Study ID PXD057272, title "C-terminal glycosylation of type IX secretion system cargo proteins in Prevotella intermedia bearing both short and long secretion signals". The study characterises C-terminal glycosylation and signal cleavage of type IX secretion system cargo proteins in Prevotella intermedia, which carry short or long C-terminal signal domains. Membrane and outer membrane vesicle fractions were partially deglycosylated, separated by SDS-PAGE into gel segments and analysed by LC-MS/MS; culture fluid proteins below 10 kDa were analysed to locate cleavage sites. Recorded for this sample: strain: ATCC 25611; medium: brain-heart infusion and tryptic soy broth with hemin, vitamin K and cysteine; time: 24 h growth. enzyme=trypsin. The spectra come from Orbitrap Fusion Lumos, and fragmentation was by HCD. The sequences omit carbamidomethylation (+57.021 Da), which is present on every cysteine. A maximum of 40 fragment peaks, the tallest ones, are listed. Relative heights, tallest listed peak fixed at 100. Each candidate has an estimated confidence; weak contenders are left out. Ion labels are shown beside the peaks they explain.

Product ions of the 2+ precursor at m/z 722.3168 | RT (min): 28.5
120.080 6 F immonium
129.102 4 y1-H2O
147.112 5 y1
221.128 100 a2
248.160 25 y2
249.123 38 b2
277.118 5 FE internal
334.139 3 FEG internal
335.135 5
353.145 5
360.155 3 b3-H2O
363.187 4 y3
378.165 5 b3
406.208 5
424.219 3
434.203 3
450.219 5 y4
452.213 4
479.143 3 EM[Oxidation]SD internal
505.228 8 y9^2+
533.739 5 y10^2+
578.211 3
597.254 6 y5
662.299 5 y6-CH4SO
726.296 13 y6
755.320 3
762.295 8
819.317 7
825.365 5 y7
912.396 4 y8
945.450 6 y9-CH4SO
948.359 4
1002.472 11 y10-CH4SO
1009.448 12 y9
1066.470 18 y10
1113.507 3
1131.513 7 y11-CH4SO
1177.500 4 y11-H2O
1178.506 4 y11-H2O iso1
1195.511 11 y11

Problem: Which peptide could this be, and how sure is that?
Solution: TFEGPSVEM[Oxidation]SDTK, probability 99%